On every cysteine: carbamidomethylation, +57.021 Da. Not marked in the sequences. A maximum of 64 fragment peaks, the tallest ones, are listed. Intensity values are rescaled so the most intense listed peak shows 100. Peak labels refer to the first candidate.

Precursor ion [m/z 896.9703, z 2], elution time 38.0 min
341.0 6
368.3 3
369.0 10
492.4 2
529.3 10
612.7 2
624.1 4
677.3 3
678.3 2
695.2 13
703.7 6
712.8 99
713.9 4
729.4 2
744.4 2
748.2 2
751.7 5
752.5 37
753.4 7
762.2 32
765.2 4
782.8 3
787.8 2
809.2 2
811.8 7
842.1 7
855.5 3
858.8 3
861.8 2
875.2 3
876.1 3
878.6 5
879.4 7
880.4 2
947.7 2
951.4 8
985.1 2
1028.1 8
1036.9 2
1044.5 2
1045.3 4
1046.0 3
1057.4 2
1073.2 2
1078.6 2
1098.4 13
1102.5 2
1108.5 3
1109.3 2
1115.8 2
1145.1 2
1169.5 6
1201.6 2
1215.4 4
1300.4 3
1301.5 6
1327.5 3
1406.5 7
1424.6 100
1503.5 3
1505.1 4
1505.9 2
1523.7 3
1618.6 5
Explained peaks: {"765.2": "y(7)", "951.4": "y(9)", "1098.4": "y(10)", "1169.5": "y(11)", "1327.5": "y(13)", "1424.6": "y(14)", "712.8": "y(14)++", "1523.7": "y(15)", "762.2": "y(15)++", "811.8": "y(16)++", "369.0": "b(4)", "624.1": "b(7)", "695.2": "b(8)", "842.1": "b(9)", "1301.5": "b(14)", "1618.6": "b(17)", "748.2": "y(7)-NH3", "1406.5": "y(14)-H2O", "677.3": "b(8)-H2O", "341.0": "a(4)"}
Rank 1: VAVVPGTAFGESGEGFIR (almost certain, 99%)
PTMs: none; Bond coverage: 10 of 17; From protein: Aminotransferase (C8U37_103100, A0A2T5IPG3); Protein positions: 344-361; Species: Trichococcus patagoniensis; Measured neutral mass: 1791.926 Da; Residues the ladder does not order: V1-A2, G6-T7, G10-E11, S12-E14, G15-I17

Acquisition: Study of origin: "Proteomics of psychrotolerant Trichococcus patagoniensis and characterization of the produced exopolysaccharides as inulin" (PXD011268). The sample was sourced from Trichococcus patagoniensis. Cells lysed by French press; 40 µg protein run briefly on SDS gel, Coomassie stained, reduced and carbamidomethylated, cut into 4 slices, in-gel trypsin digestion; nanoLC–LTQ-Orbitrap XL MS/MS. Sample conditions: strain: DSM 18806T; material: cells; treatment: growth at 30 °C; extract: French press lysate, in-gel tryptic digest; fraction: gel slice b. Peptides were produced with trypsin as the protease. Fragmentation method: CID. Fragment m/z values are accurate only to about 0.5.